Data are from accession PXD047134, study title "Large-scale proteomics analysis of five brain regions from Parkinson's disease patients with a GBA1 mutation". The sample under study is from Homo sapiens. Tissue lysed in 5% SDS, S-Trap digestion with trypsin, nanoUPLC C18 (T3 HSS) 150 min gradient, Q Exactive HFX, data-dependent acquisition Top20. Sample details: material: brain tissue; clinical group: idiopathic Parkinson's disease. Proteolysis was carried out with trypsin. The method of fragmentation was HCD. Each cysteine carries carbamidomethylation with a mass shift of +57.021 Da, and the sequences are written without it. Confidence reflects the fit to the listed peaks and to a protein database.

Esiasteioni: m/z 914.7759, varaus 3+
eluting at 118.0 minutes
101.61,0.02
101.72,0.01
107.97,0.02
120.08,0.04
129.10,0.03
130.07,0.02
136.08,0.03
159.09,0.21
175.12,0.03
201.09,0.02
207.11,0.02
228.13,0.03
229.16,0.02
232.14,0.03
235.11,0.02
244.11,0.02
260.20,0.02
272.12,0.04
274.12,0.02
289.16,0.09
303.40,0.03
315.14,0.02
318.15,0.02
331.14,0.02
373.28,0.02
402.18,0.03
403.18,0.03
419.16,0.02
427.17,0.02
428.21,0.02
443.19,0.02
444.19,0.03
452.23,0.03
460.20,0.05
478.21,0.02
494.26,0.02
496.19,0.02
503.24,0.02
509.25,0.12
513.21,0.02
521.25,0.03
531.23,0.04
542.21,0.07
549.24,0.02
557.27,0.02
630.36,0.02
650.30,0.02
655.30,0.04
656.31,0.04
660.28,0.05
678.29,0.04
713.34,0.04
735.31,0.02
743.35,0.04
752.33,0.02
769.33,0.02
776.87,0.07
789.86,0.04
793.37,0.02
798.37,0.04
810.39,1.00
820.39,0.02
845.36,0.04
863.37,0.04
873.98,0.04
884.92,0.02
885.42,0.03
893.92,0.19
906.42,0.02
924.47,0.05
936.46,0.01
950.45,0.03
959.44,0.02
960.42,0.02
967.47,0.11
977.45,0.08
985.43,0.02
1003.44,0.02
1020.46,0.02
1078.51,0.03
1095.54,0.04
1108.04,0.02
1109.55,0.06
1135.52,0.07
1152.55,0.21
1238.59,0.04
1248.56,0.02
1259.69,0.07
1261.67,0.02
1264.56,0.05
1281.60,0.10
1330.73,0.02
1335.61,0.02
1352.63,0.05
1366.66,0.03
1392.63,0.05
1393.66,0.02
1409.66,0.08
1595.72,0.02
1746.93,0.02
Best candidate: GDVM[Oxidation]STACGTPGYVAPEVLAQKPYSK
Assignment confidence: high, 90%
Lower-ranked matches: -
Chemical formula: C119H188N30O40S2
Share of listed intensity explained: 8%
Bonds covered: 7 of 25
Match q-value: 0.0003
From protein: Calcium/calmodulin-dependent protein kinase type 1D (CAMK1D, Q8IU85)
Taxon: Homo sapiens
Fragment ions:
* 1259.69 = y11
* 660.28 = b7-H2O
* 678.29 = b7
* 272.12 = b3
* 873.98 = y16²⁺
* 129.10 = y1-H2O
* 136.08 = imm. Y
* 1330.73 = y12
* 494.26 = y4
* 419.16 = b4
* 1746.93 = y16
* 630.36 = y11²⁺